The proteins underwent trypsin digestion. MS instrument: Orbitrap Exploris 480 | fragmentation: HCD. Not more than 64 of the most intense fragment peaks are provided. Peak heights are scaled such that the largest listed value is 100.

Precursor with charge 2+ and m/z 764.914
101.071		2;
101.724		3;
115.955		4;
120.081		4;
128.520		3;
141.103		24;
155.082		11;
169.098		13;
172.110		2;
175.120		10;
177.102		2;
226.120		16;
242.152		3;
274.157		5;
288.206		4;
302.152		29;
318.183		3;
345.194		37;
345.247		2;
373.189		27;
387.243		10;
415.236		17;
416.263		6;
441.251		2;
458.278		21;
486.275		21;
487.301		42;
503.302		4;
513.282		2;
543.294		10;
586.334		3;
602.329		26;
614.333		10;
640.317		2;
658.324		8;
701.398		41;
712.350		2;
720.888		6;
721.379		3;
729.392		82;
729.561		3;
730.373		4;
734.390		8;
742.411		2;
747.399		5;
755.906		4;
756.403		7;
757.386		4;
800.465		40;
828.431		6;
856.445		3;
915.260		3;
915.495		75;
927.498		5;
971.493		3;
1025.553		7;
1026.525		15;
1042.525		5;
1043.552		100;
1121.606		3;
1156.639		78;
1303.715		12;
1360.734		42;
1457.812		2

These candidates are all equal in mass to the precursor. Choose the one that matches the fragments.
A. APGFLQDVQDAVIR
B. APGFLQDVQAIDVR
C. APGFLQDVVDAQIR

Answer: C
Matches among the b and y ions: 16 for A, 15 for B and 21 for C.

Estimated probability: 0.99
Peaks accounted for:
m/z 1043.552: y9
m/z 729.392: y13^2
m/z 1156.639: y10
m/z 915.495: y8
m/z 487.301: y4
m/z 1360.734: y12
m/z 701.398: y6
m/z 800.465: y7
m/z 345.194: a4
m/z 302.152: internal-PGF
m/z 373.189: b4
m/z 602.329: y5
m/z 141.103: a2
m/z 458.278: a5
m/z 486.275: b5
m/z 415.236: internal-PGFL
m/z 226.120: b3
m/z 1026.525: y9-NH3
m/z 169.098: b2
m/z 1303.715: y11
m/z 155.082: internal-PG
m/z 175.120: y1
m/z 614.333: b6
m/z 543.294: internal-PGFLQ
m/z 658.324: internal-PGFLQD
m/z 756.403: prec-NH3^2
m/z 720.888: y13-NH3^2
m/z 416.263: y3
m/z 828.431: b8
m/z 1042.525: b10
m/z 927.498: b9
m/z 755.906: prec-H2O^2
m/z 120.081: Imm-F
m/z 288.206: y2
m/z 586.334: a6
m/z 242.152: internal-LQ
m/z 318.183: internal-GFL
m/z 101.071: Imm-Q